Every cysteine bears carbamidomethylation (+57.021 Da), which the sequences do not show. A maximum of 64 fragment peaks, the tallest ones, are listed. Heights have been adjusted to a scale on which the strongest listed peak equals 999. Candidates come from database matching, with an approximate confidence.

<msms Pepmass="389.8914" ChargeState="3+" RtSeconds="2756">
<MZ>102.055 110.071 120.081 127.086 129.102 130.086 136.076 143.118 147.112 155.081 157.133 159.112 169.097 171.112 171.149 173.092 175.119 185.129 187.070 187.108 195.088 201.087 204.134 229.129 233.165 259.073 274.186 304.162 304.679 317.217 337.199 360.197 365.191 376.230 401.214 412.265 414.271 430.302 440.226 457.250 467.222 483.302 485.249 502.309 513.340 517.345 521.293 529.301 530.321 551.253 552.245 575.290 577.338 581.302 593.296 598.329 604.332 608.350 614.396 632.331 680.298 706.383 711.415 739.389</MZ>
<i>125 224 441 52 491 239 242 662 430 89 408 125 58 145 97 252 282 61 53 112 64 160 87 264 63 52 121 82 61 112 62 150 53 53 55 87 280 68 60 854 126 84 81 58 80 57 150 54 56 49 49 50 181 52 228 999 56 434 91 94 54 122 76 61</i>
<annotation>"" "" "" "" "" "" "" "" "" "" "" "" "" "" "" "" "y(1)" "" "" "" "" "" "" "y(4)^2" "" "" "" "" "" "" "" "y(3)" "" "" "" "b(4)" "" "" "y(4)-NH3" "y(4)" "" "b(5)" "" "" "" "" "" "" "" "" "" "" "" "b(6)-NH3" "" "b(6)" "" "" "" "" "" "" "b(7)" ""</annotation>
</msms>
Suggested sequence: RALAADIPANR
Match probability: 99%
Other candidates: -
Mods: none
Formula: C49H86N18O15
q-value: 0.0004
Precursor neutral mass: 1166.652 Da
Stretches of unproven order: R1-A4, A9-N10

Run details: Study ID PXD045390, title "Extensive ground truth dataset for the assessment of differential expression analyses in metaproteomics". FASP (pure cultures, matrix 1) or S-Trap (matrices 2, 3) lysis and tryptic digestion, C18 desalting; peptides mixed at defined ratios; 1 µg on 75 cm C18 nanoLC, 140 min gradient, Orbitrap Exploris 480 DDA top15. Protease for the digest: trypsin. Spectra from Orbitrap Exploris 480, fragmentation method HCD.